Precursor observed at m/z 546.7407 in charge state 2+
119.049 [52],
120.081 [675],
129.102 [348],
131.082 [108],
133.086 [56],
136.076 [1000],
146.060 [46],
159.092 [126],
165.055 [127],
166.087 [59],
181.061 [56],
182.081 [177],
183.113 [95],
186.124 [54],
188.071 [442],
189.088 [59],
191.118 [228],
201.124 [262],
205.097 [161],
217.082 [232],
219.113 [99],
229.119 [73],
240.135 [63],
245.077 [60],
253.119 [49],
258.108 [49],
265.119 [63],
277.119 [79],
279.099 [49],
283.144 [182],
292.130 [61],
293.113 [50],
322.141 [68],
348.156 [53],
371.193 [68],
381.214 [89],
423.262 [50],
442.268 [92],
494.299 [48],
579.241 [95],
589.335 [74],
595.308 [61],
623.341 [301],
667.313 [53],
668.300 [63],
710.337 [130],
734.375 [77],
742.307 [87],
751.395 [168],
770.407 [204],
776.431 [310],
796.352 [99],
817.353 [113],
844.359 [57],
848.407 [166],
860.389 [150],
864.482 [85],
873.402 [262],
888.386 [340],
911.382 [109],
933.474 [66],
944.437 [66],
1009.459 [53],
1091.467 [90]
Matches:
* DEWRETAW: 0.90
Calculated mass: 1091.4672 Da
Error: -0.3 ppm
Matched intensity: 15%
Backbone bonds with an ion: 3 of 7
Protein match: Pumilio homolog 2 (PUM2, Q8TB72)
Protein positions: 43-50
Protein's organism: Homo sapiens
Annotation:
119.049 [52] "n/a",
120.081 [675] "n/a",
129.102 [348] "n/a",
131.082 [108] "n/a",
133.086 [56] "n/a",
136.076 [1000] "n/a",
146.060 [46] "n/a",
159.092 [126] "imm(W)",
165.055 [127] "n/a",
166.087 [59] "n/a",
181.061 [56] "n/a",
182.081 [177] "n/a",
183.113 [95] "n/a",
186.124 [54] "n/a",
188.071 [442] "n/a",
189.088 [59] "n/a",
191.118 [228] "n/a",
201.124 [262] "n/a",
205.097 [161] "y1",
217.082 [232] "a2",
219.113 [99] "n/a",
229.119 [73] "n/a",
240.135 [63] "n/a",
245.077 [60] "b2",
253.119 [49] "n/a",
258.108 [49] "n/a",
265.119 [63] "n/a",
277.119 [79] "n/a",
279.099 [49] "n/a",
283.144 [182] "n/a",
292.130 [61] "n/a",
293.113 [50] "n/a",
322.141 [68] "n/a",
348.156 [53] "n/a",
371.193 [68] "n/a",
381.214 [89] "n/a",
423.262 [50] "n/a",
442.268 [92] "n/a",
494.299 [48] "n/a",
579.241 [95] "n/a",
589.335 [74] "n/a",
595.308 [61] "n/a",
623.341 [301] "n/a",
667.313 [53] "n/a",
668.300 [63] "n/a",
710.337 [130] "n/a",
734.375 [77] "n/a",
742.307 [87] "n/a",
751.395 [168] "n/a",
770.407 [204] "n/a",
776.431 [310] "n/a",
796.352 [99] "n/a",
817.353 [113] "b6",
844.359 [57] "n/a",
848.407 [166] "y6",
860.389 [150] "a7",
864.482 [85] "n/a",
873.402 [262] "n/a",
888.386 [340] "b7",
911.382 [109] "n/a",
933.474 [66] "n/a",
944.437 [66] "n/a",
1009.459 [53] "n/a",
1091.467 [90] "n/a"
Another precursor seems to contribute: EVIQEIKSF (2+, m/z 546.80): y1 166.087; b2 229.119; y2 253.119; y3 381.214; y4 494.299; y5 623.341; y6 751.395; y7 864.482

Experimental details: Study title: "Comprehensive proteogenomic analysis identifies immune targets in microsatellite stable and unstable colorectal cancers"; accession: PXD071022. The sample was prepared from Homo sapiens. Sample conditions: material: primary tumor tissue (large intestine); clinical group: colorectal adenocarcinoma; extract: HLA class I peptides (W6/32 immunoprecipitation). No enzymatic digestion preceded the measurement of these peptides. MS used: Orbitrap Ascend.